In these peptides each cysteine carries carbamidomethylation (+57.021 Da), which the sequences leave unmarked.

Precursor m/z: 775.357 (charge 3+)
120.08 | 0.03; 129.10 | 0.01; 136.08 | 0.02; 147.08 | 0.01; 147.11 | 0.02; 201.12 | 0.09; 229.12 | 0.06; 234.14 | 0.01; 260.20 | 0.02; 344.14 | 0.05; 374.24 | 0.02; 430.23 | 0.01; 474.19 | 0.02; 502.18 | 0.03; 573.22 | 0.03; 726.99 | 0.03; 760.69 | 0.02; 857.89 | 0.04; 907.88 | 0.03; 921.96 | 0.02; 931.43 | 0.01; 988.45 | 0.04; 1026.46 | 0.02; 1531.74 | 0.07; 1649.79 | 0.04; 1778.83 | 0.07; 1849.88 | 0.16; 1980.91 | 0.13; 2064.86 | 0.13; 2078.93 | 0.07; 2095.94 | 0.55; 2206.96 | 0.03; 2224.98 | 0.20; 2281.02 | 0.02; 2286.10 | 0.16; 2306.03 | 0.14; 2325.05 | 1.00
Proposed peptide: VEDMAELTCLNEASVLHNLK, carrying a calcium ion in place of two protons (+37.947 Da) at an undetermined site (possible)
Annotation:
120.08 | 0.03 unassigned; 129.10 | 0.01 y1-18; 136.08 | 0.02 unassigned; 147.08 | 0.01 unassigned; 147.11 | 0.02 y1; 201.12 | 0.09 a2; 229.12 | 0.06 b2; 234.14 | 0.01 unassigned; 260.20 | 0.02 y2; 344.14 | 0.05 b3; 374.24 | 0.02 y3; 430.23 | 0.01 unassigned; 474.19 | 0.02 unassigned; 502.18 | 0.03 unassigned; 573.22 | 0.03 unassigned; 726.99 | 0.03 unassigned; 760.69 | 0.02 unassigned; 857.89 | 0.04 unassigned; 907.88 | 0.03 unassigned; 921.96 | 0.02 unassigned; 931.43 | 0.01 unassigned; 988.45 | 0.04 unassigned; 1026.46 | 0.02 unassigned; 1531.74 | 0.07 unassigned; 1649.79 | 0.04 unassigned; 1778.83 | 0.07 y15; 1849.88 | 0.16 y16; 1980.91 | 0.13 y17; 2064.86 | 0.13 b18; 2078.93 | 0.07 y18-17; 2095.94 | 0.55 y18; 2206.96 | 0.03 y19-18; 2224.98 | 0.20 y19; 2281.02 | 0.02 unassigned; 2286.10 | 0.16 unassigned; 2306.03 | 0.14 unassigned; 2325.05 | 1.00 unassigned

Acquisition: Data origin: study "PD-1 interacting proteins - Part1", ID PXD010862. The sample comes from Mus musculus. The peptides result from digestion with trypsin. Mass spectrometer used: Orbitrap Fusion Lumos. Fragment peaks have been charge-reduced to 1+ wherever their charge could be determined.